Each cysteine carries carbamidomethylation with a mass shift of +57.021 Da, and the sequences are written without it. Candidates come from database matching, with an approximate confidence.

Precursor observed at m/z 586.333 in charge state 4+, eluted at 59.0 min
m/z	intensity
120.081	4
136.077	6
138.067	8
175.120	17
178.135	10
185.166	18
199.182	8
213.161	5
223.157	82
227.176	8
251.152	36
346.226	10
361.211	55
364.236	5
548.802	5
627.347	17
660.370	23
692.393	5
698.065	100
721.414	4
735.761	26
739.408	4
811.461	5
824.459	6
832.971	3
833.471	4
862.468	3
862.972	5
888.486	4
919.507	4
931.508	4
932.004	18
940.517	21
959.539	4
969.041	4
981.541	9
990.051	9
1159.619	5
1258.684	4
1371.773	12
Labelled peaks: immonium F at 120.081, immonium Y at 136.077, y1 at 175.120, internal LV-CO at 185.166, internal IL-CO at 199.182, internal LV at 213.161, a2 at 223.157, internal IL at 227.176, b2 at 251.152, b3-H2O at 346.226, y5²⁺ at 361.211, b3 at 364.236, y8²⁺ at 548.802, y15³⁺ at 627.347, y16³⁺ at 660.370, y17³⁺ at 698.065, y5 at 721.414, y18³⁺ at 735.761, y11-NH3²⁺ at 739.408, b14²⁺ at 811.461, y13-NH3²⁺ at 824.459, y13²⁺ at 832.971, y13²⁺ isotope at 833.471, y14-NH3²⁺ at 888.486, y15-H2O²⁺ at 931.508, y15-NH3²⁺ at 932.004, y15²⁺ at 940.517, y16-NH3²⁺ at 981.541, y16²⁺ at 990.051
Putative peptide: HILVSQGLIRELFDYNLRR (strong, 90%)
PTMs: none | Chemical formula: C106H172N32O28 | Calculated monoisotopic mass: 2341.3019 Da | Intensity explained: 89% | Bonds covered: 8 of 18 | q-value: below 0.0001 | Measured neutral mass: 2341.303 Da | Order taken from the database: S5-Q6, G7-E11, L12-D14, Y15-R18

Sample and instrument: Digestion protease: trypsin. The mass spectrometer used was Orbitrap Exploris 480, with HCD as the fragmentation method.